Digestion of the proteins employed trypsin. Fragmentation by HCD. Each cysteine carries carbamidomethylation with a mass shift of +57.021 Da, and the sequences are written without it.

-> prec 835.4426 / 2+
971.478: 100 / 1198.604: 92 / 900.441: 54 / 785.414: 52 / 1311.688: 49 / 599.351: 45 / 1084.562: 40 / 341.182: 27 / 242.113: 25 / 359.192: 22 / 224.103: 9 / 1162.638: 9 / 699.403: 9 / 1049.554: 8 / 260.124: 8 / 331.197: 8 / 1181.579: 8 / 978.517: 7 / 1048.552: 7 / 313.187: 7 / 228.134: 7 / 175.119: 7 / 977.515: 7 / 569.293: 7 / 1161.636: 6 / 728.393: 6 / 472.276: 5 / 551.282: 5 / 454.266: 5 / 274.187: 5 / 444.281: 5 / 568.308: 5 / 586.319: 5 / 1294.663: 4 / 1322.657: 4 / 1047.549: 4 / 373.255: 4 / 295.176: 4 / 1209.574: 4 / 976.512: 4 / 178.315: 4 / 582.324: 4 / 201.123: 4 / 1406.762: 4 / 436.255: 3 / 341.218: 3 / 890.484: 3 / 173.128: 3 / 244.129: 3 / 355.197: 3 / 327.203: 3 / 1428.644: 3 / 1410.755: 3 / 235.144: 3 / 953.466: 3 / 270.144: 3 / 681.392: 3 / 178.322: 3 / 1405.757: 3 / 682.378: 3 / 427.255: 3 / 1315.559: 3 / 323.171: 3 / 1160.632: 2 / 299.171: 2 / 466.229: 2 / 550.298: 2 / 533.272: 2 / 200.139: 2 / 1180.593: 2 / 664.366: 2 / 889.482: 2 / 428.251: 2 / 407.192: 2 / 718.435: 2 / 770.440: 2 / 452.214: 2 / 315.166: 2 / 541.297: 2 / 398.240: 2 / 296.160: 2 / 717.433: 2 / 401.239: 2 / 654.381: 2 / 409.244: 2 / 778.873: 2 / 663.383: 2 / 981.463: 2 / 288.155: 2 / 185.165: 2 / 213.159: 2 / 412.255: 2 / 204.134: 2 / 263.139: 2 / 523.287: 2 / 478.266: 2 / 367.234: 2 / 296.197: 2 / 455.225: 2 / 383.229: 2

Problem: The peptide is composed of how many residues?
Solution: It contains 16 residues.

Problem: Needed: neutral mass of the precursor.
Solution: Computed: 1668.871 Da. Method: (m/z − 1.00728) × 2.

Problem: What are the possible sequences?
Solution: ASTVINLADGEPEVVR (prob. 99%)

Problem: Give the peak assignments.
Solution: y9 = 971.478 | y11 = 1198.604 | y8 = 900.441 | y7 = 785.414 | y12 = 1311.688 | y5 = 599.351 | y10 = 1084.562 | b4-H2O = 341.182 | b3-H2O = 242.113 | b4 = 359.192 | b7 = 699.403 | b3 = 260.124 | a4 = 331.197 | y11-NH3 = 1181.579 | int. IN = 228.134 | y1 = 175.119 | b6-NH3 = 569.293 | y6 = 728.393 | b5 = 472.276 | b5-H2O = 454.266 | y2 = 274.187 | a5 = 444.281 | b6-H2O = 568.308 | b6 = 586.319 | y12-NH3 = 1294.663 | y3 = 373.255 | y5-NH3 = 582.324 | int. TV = 201.123 | int. INL = 341.218 | int. TV-CO = 173.128 | int. VIN = 327.203 | y13 = 1410.755 | y9-H2O = 953.466 | int. STV-H2O = 270.144 | b7-H2O = 681.392 | b7-NH3 = 682.378 | int. NLA = 299.171 | int. IN-CO = 200.139 | y11-H2O = 1180.593 | int. TVIN = 428.251 | b8 = 770.440 | int. STVI = 401.239 | int. STV = 288.155 | int. VI-CO = 185.165 | int. VI = 213.159 | int. INLA = 412.255

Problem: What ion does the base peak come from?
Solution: The peak at m/z 971.478 is y9: the last 9 residues (ADGEPEVVR), charge 1+.

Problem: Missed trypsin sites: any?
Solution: The peptide contains none.